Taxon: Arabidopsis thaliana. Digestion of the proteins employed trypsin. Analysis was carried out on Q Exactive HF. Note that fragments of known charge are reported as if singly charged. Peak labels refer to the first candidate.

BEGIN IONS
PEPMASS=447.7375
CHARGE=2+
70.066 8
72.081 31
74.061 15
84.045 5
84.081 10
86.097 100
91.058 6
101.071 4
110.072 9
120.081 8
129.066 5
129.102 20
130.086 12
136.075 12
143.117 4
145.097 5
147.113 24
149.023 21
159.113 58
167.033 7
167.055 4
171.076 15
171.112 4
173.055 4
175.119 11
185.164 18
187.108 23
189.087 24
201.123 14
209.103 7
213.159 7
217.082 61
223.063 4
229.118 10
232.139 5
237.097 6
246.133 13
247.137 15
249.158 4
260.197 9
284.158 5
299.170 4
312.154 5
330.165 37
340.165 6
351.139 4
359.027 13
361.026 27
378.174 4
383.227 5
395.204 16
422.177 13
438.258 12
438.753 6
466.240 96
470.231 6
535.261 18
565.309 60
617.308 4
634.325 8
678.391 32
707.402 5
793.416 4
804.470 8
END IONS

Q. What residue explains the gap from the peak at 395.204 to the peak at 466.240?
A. The spacing of 71.036 matches alanine (A), whose residue mass is 71.037.

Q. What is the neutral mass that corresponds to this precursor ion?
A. Neutral mass: 893.460 Da; formula: (m/z − 1.00728) × 2.

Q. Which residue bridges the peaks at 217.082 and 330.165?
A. Gap 113.083: leucine or isoleucine (L/I), residue mass 113.084.

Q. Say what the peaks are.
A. {"y1": 175.119, "y2": 232.139, "y3": 395.204, "y4": 466.240, "y5": 565.309, "y6": 678.391, "y7": 793.416, "b2": 217.082, "b3": 330.165, "y3-NH3": 378.174, "b3-H2O": 312.154, "a1": 74.061, "a2": 189.087, "int VA-CO": 143.117, "int VA": 171.112, "int LV-CO": 185.164, "int DL-CO": 201.123, "int LV": 213.159, "int DL": 229.118, "imm(V)": 72.081, "imm(L/I)": 86.097, "imm(Y)": 136.075}

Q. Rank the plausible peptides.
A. TDLVAYGR [very high]

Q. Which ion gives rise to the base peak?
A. Identity of m/z 86.097: imm(L/I) - the immonium ion of leucine or isoleucine.